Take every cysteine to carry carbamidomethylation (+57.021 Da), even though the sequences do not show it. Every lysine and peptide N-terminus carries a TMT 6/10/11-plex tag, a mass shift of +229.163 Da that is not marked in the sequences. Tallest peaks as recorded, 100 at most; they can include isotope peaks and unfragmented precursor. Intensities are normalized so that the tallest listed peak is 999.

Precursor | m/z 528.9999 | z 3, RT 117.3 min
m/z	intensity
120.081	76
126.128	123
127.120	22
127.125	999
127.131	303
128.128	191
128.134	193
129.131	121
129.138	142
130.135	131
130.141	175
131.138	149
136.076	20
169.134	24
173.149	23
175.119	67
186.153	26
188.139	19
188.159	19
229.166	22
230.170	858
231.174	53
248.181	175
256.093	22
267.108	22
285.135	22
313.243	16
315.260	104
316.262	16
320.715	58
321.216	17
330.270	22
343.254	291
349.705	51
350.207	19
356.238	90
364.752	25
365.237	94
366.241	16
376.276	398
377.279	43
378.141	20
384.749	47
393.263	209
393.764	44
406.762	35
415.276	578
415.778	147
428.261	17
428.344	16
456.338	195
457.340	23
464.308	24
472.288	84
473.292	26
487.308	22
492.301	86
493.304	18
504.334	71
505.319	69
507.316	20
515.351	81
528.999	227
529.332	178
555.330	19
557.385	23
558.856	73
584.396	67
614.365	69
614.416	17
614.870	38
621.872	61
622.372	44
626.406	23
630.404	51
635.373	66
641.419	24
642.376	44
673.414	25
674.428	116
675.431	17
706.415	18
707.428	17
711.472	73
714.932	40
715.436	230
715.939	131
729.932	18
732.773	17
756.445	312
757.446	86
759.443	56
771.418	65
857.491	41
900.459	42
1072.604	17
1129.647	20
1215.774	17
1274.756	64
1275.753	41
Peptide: LLQGDTPVRK
P(correct): 0.99
Other candidates: n/a
Modifications: only the fixed ones
Monoisotopic mass: 1583.9765 Da
Precursor error: +0.9 ppm
Matched intensity: 69%
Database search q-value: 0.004
Source protein: Periostin (POSTN, Q15063)
Observed mass: 1583.978 Da
Stretches of unproven order: P7-R9
Fragment annotation: [(126.128, "reporter"), (127.120, "reporter"), (127.125, "reporter"), (127.131, "reporter"), (128.128, "reporter"), (128.134, "reporter"), (129.131, "reporter"), (129.138, "reporter"), (130.135, "reporter"), (130.141, "reporter"), (131.138, "reporter"), (230.170, "whole tag"), (231.174, "whole tag 13C"), (315.260, "a1"), (316.262, "a1 13C"), (343.254, "b1"), (356.238, "y4-17^2"), (364.752, "y4^2"), (376.276, "y1"), (377.279, "y1 13C"), (406.762, "y5-17^2"), (415.276, "y5^2"), (415.778, "y5^2 13C"), (428.344, "a2"), (456.338, "b2"), (457.340, "b2 13C"), (515.351, "y2-17"), (528.999, "precursor^3"), (529.332, "precursor^3 13C"), (584.396, "b3"), (614.416, "y3-17"), (621.872, "y9^2"), (622.372, "y9^2 13C"), (641.419, "b4"), (711.472, "y4-17"), (756.445, "b5"), (757.446, "b5 13C"), (857.491, "b6"), (1129.647, "y8")]

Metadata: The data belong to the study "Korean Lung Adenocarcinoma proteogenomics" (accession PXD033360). Material from Homo sapiens was analysed. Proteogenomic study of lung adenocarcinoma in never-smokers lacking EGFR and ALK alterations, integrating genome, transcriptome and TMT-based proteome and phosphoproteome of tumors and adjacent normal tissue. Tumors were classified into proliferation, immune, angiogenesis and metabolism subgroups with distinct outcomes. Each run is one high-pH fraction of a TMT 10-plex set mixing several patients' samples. Sample conditions: material: lung tissue; clinical group: never-smoker lung adenocarcinoma without EGFR or ALK alteration; extract: tryptic peptides, high-pH reversed-phase fraction, global proteome; fraction: 17. Digest: trypsin. Precursors were fragmented using HCD; instrument: Q Exactive.